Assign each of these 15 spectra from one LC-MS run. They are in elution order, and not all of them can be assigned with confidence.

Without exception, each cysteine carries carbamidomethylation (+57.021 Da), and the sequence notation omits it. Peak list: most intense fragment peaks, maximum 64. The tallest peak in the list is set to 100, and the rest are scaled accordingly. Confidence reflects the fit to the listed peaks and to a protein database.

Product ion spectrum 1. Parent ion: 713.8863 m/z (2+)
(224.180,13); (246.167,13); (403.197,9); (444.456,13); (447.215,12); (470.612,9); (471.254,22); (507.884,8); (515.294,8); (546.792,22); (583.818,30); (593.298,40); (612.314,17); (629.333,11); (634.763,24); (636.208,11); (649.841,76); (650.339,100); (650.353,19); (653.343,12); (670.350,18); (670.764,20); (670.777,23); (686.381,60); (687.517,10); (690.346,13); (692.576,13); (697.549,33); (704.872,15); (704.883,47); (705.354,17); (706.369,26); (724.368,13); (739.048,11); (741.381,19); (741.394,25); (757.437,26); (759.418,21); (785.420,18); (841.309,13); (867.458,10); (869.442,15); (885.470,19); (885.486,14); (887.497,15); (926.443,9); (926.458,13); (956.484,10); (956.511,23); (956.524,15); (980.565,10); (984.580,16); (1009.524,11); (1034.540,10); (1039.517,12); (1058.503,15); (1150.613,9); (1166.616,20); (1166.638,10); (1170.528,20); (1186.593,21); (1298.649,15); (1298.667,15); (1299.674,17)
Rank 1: KLNDAQAPK[+14.0157]ADNK
Certainty: 80%
Other contenders: KLNDAQAPKAD[+14.0157]NK (confidence 5%)
Too few site-determining ions to place the modification firmly.
Taxon: Staphylococcus aureus
Annotation (first sequence):
- 447.22: y4
- 686.38: y6
- 885.49: y8
- 956.51: y9
- 593.30: y11(2+)
- 1298.67: y12
- 649.84: y12(2+)
- 471.25: b4
- 670.35: b6
- 741.39: b7
- 980.57: b9
- 1166.62: b11
- 583.82: b11(2+)
- 867.46: y8-18
- 724.37: b7-17
- 704.88: p-18(2+)
- 650.34: y12(2+) isotope
- 1299.67: y12 isotope

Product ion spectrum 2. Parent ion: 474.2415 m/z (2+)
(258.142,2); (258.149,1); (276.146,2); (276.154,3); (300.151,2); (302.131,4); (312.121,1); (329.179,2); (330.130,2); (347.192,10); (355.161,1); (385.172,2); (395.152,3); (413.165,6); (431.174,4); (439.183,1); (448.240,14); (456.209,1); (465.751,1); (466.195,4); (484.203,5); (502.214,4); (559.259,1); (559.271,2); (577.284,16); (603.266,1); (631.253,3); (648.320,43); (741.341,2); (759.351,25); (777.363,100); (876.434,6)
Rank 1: not identified

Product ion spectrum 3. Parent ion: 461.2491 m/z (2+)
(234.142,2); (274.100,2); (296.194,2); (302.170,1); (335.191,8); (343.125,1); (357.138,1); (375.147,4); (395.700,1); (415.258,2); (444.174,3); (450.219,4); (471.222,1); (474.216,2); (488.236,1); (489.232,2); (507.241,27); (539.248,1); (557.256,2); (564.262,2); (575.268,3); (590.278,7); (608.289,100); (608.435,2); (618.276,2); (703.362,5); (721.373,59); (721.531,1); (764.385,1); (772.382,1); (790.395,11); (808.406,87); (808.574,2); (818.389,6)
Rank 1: ISITGDTSK
Certainty: 75%
Annotation:
- 234.14: y2
- 335.19: y3
- 450.22: y4
- 507.24: y5
- 608.29: y6
- 721.37: y7
- 808.41: y8
- 415.26: b4
- 489.23: y5-18
- 590.28: y6-18
- 703.36: y7-18
- 790.40: y8-18
- 395.70: y8-18(2+)
- 296.19: b3-18
- 302.17: internal SIT

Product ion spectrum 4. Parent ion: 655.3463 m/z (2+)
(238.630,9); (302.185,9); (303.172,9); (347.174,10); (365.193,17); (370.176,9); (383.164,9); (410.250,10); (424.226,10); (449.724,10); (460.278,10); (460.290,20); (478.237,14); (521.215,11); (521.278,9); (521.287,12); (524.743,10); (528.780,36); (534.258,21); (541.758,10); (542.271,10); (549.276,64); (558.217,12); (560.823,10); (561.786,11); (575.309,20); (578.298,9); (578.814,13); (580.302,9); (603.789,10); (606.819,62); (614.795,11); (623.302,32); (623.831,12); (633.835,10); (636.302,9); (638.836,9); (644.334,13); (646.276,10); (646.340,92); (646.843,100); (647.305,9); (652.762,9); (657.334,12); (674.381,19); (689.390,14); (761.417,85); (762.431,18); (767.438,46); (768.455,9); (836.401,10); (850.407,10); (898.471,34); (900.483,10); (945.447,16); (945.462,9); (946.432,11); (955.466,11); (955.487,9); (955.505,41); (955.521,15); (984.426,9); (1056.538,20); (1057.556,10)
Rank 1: PGVTGHSVDTIAR
Certainty: 99%
Molecular formula: C55H92N18O19 | Error: -0.4 ppm | Taxon: Candidatus Lokiarchaeum
Annotation:
- 460.29: y4
- 575.31: y5
- 674.38: y6
- 761.42: y7
- 898.47: y8
- 955.49: y9
- 1056.54: y10
- 528.78: y10(2+)
- 606.82: y12(2+)
- 549.28: b6
- 636.30: b7
- 850.41: b9
- 521.28: a6
- 646.34: p-18(2+)
- 646.84: p-17(2+)
- 383.16: internal TGHS

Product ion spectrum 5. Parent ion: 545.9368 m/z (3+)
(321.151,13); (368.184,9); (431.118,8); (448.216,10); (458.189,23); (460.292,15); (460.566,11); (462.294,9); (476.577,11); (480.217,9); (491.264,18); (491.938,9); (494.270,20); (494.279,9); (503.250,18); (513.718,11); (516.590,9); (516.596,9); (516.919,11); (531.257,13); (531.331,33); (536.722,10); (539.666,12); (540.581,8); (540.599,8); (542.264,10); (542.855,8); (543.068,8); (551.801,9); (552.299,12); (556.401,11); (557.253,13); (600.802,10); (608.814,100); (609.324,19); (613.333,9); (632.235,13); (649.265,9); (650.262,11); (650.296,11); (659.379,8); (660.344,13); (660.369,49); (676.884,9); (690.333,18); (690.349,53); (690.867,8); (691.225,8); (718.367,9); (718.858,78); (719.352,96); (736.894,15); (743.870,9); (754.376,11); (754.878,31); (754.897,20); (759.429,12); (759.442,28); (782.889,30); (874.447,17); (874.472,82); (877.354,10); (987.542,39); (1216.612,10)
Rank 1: AGAGYNN[+0.9840]IDVEAANKK
Certainty: 85%
Other contenders: AGAGYN[+0.9840]NIDVEAANKK (confidence 15%)
Too few site-determining ions to place the modification firmly.
Molecular formula: C69H110N20O26 | Error: -0.9 ppm | Taxon: Candidatus Lokiarchaeum
Annotation (first sequence):
- 460.29: y4
- 531.33: y5
- 660.37: y6
- 759.44: y7
- 874.47: y8
- 987.54: y9
- 494.28: y9(2+)
- 551.80: y10(2+)
- 1216.61: y11
- 608.81: y11(2+)
- 690.35: y12(2+)
- 718.86: y13(2+)
- 754.38: y14(2+)
- 503.25: y14(3+)
- 782.89: y15(2+)
- 649.27: b7
- 632.24: b7-17
- 458.19: internal NN[+0.9840]ID
- 552.30: y10(2+) isotope

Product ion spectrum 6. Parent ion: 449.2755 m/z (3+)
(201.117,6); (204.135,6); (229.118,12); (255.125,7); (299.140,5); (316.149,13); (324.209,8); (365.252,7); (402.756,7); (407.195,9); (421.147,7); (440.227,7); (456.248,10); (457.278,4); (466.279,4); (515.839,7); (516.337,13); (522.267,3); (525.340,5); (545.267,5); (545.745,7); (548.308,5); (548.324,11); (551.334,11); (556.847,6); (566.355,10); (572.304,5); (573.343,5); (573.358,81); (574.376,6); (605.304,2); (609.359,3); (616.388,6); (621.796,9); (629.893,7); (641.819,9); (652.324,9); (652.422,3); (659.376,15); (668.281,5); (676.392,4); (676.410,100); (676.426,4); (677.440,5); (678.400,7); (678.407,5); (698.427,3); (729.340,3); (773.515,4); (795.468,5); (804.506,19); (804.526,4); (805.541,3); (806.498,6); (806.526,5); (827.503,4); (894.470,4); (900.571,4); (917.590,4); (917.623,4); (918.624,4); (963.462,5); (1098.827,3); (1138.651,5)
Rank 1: SLDLLQLRIFK
Certainty: 99%
Molecular formula: C63H108N16O16 | Error: -6.1 ppm | Taxon: Candidatus Lokiarchaeum
Annotation:
- 204.14: y3(2+)
- 804.51: y6
- 402.76: y6(2+)
- 917.59: y7
- 515.84: y8(2+)
- 573.36: y9(2+)
- 629.89: y10(2+)
- 316.15: b3

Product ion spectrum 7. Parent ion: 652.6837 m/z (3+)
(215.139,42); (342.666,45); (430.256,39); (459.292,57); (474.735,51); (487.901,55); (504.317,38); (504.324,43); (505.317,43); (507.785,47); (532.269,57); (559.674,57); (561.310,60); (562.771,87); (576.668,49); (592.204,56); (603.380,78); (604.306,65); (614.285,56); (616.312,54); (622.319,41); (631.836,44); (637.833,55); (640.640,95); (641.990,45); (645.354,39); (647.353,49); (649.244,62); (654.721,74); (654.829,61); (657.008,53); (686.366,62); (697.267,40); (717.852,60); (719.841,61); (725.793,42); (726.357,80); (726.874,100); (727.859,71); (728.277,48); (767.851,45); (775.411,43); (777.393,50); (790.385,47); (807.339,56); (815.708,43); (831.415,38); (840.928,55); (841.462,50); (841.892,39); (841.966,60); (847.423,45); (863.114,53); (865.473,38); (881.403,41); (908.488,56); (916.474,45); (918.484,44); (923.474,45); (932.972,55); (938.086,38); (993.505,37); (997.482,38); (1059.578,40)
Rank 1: no peptide assigned

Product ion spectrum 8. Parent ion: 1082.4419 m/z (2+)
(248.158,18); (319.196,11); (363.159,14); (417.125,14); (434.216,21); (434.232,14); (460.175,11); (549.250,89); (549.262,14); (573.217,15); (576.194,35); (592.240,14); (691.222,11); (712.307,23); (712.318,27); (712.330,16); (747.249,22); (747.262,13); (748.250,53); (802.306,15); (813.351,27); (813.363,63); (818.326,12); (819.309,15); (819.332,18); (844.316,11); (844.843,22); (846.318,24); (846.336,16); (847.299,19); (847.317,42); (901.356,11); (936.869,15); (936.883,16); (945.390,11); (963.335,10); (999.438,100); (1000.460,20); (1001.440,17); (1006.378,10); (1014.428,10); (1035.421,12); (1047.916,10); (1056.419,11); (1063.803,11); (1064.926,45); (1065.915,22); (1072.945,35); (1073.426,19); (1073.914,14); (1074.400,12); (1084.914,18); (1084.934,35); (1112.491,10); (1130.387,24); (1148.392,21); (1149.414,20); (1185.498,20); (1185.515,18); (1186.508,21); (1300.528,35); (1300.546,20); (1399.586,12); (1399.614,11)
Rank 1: QYAN[+0.9840]DN[+0.9840]GVDGEWTYDDATK
Certainty: 98%
Molecular formula: C92H126N22O39 | Error: +6.5 ppm | Taxon: Streptococcus sp.
Annotation:
- 248.16: y2
- 319.20: y3
- 434.23: y4
- 549.25: y5
- 712.32: y6
- 813.36: y7
- 999.44: y8
- 1185.50: y10
- 1300.53: y11
- 1399.61: y12
- 901.36: y16(2+)
- 936.87: y17(2+)
- 460.18: b4-18
- 576.19: b5-17
- 691.22: b6-17
- 747.26: b7-18
- 748.25: b7-17
- 846.32: b8-18
- 847.32: b8-17
- 1148.39: b11-17
- 1073.43: p-18(2+)
- 1073.91: p-17(2+)
- 417.13: internal AN[+0.9840]DN[+0.9840]
- 1186.51: y10 isotope

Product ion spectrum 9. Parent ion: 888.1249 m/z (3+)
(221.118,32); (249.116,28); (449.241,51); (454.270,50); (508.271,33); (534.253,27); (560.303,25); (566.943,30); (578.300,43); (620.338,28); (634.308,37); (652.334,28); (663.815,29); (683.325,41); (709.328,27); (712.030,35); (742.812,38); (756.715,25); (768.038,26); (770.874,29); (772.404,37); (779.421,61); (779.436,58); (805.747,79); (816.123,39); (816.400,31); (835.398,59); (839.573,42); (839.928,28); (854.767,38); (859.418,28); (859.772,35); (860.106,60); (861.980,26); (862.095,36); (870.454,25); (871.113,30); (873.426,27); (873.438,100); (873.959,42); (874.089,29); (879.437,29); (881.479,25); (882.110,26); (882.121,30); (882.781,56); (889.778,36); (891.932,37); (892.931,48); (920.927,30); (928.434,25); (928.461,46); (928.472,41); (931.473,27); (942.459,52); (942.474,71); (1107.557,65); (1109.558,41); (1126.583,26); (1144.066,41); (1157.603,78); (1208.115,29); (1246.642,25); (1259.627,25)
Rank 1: unknown

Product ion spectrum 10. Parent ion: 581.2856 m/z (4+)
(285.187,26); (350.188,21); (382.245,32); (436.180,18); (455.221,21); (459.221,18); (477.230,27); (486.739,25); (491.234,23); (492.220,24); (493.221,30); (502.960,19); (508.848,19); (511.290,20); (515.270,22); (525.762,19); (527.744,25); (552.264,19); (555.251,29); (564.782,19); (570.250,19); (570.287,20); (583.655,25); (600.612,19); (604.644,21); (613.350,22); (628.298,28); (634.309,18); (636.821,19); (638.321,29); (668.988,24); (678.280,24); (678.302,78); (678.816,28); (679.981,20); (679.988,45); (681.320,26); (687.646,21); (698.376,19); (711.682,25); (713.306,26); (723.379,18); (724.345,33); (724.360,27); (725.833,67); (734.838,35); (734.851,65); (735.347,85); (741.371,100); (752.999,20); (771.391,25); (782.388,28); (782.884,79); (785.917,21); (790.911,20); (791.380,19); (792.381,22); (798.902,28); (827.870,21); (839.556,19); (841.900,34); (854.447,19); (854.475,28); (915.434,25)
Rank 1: [+43.0058]-KIPEETILTDSHHVWCWK
Certainty: 75%
Annotation:
- 493.22: y3
- 915.43: y6
- 678.30: y10(2+)
- 734.84: y11(2+)
- 791.38: y12(2+)
- 841.90: y13(2+)
- 679.99: y16(3+)
- 285.19: b2
- 382.25: b3
- 511.29: b4
- 741.37: b6
- 854.48: b7
- 725.83: y11-18(2+)
- 782.39: y12-18(2+)
- 782.88: y12-17(2+)
- 723.38: b6-18
- 724.35: b6-17

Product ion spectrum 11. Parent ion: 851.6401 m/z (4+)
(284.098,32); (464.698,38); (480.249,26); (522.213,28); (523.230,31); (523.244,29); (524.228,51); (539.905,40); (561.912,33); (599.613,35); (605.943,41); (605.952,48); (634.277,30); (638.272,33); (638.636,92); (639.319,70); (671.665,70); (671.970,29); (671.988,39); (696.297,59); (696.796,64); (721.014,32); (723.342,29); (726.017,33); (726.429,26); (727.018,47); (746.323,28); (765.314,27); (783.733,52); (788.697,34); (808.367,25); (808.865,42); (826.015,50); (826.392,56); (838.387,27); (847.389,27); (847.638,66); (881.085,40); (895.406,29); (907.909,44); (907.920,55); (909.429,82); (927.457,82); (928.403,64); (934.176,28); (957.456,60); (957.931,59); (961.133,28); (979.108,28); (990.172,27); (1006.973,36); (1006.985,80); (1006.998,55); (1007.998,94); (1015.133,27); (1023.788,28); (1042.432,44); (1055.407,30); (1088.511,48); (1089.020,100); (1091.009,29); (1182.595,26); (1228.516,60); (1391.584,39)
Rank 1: FLTAHHCGMGTASTAASIVVYWNYQNSTCR
Certainty: 90%
Molecular formula: C147H219N43O45S3 | Error: -0.6 ppm | Taxon: Achromobacter lyticus
Annotation:
- 523.23: y4
- 928.40: y7
- 464.70: y7(2+)
- 1042.43: y8
- 1228.52: y9
- 1391.58: y10
- 696.30: y10(2+)
- 895.41: y14(2+)
- 907.92: b18(2+)
- 957.46: b19(2+)
- 638.64: b19(3+)
- 1006.99: b20(2+)
- 671.67: b20(3+)
- 1088.51: b21(2+)
- 726.02: b21(3+)
- 1023.79: b28(3+)
- 957.93: y16-17(2+)
- 847.39: p-17(4+)
- 696.80: y10(2+) isotope
- 847.64: p-17(4+) isotope
- 1089.02: b21(2+) isotope

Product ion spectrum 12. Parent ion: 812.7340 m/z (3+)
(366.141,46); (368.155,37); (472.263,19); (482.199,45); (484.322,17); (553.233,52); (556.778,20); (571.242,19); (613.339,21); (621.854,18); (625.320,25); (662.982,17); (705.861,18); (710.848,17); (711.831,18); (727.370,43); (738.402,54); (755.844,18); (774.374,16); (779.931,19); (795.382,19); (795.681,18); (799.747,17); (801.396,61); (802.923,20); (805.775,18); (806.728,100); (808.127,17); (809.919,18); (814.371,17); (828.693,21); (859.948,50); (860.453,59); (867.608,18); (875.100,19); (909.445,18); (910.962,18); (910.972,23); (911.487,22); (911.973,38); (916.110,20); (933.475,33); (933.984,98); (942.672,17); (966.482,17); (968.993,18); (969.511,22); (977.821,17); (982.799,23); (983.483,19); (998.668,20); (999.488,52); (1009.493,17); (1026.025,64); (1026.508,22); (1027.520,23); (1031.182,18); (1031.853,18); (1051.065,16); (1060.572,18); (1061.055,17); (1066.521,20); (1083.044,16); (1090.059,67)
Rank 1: EQQNAFNEILHLPNLNEEQR
Certainty: 75%
Annotation:
- 999.49: y8
- 556.78: y9(2+)
- 625.32: y10(2+)
- 738.40: y12(2+)
- 802.92: y13(2+)
- 859.95: y14(2+)
- 933.48: y15(2+)
- 968.99: y16(2+)
- 1026.03: y17(2+)
- 1090.06: y18(2+)
- 571.24: b5
- 368.16: b3-18
- 482.20: b4-18
- 553.23: b5-18
- 710.85: b12-17(2+)
- 806.73: p-18(3+)
- 860.45: y14(2+) isotope

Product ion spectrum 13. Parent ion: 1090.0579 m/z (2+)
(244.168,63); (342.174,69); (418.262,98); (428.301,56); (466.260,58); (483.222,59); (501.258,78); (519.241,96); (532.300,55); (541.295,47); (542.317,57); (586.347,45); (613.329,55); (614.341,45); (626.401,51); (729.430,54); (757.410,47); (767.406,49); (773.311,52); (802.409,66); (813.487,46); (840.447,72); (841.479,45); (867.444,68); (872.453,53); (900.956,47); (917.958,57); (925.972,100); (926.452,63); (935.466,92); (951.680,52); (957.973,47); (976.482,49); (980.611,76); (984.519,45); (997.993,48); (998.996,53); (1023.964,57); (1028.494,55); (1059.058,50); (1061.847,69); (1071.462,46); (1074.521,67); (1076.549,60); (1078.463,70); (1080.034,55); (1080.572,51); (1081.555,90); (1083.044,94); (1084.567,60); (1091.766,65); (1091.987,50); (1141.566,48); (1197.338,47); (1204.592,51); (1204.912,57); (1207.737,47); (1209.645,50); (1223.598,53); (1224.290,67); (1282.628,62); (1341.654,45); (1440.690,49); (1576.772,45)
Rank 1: no peptide assigned

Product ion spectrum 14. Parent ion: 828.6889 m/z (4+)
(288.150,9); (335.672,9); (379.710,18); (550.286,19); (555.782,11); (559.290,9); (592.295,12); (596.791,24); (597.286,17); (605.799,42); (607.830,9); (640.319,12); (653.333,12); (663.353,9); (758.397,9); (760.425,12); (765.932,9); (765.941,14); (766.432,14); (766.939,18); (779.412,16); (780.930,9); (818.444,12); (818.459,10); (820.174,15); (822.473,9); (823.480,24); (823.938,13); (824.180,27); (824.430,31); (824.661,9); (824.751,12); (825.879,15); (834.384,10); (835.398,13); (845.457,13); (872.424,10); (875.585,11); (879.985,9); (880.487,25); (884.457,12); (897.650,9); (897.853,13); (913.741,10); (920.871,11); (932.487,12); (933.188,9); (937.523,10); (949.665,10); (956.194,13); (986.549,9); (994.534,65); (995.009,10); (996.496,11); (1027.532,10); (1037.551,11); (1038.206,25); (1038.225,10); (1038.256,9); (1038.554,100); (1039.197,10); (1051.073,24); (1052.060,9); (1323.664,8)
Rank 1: IITHPN[+0.9840]FNGNTLDNDIMLIKLSSPATLNSR picked at isotope +1
Certainty: 90%
Molecular formula: C144H236N40O47S | Taxon: Sus scrofa
Annotation:
- 379.71: y7(2+)
- 845.46: y8
- 932.49: y9
- 765.94: y14(2+)
- 822.47: y15(2+)
- 879.99: y16(2+)
- 994.53: y18(2+)
- 663.35: y18(3+)
- 1051.07: y19(2+)
- 824.43: b7
- 605.80: b11(2+)
- 1323.66: b12
- 834.38: b15(2+)
- 596.79: b11-18(2+)
- 597.29: b11-17(2+)
- 653.33: b12-18(2+)
- 825.88: b15-17(2+)
- 823.94: p-18(4+)
- 824.18: p-17(4+)
- 880.49: y16(2+) isotope

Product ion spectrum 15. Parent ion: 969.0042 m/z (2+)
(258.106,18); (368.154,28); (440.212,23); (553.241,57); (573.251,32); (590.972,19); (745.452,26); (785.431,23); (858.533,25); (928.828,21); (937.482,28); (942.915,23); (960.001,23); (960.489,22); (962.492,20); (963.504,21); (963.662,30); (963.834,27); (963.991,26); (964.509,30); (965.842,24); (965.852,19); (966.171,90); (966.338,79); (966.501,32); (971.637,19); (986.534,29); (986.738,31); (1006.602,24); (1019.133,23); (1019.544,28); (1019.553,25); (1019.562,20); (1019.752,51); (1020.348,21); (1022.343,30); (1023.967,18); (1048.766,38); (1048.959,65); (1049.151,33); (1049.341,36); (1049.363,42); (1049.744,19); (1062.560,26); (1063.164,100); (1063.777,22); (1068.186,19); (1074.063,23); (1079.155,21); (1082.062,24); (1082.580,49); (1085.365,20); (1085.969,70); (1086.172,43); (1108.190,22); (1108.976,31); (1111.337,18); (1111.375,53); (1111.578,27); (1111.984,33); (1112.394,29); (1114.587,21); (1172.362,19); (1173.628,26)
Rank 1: EGASLDETQFISGLILDK picked at isotope +1
Certainty: 45%
Annotation:
- 745.45: y7
- 858.53: y8
- 258.11: b3
- 573.25: b6
- 440.21: b5-18
- 960.00: p-17(2+)

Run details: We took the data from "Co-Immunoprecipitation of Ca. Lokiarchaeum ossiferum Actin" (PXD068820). Sampled organism(s): Candidatus Lokiarchaeum ossiferum. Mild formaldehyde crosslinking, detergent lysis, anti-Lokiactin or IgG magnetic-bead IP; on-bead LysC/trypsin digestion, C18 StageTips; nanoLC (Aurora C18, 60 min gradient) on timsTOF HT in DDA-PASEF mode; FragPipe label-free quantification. Sample details: material: formaldehyde-crosslinked cell lysate; treatment: IgG beads (control); extract: immunoprecipitation, on-bead digest. The digestion used trypsin. Acquired on timsTOF HT.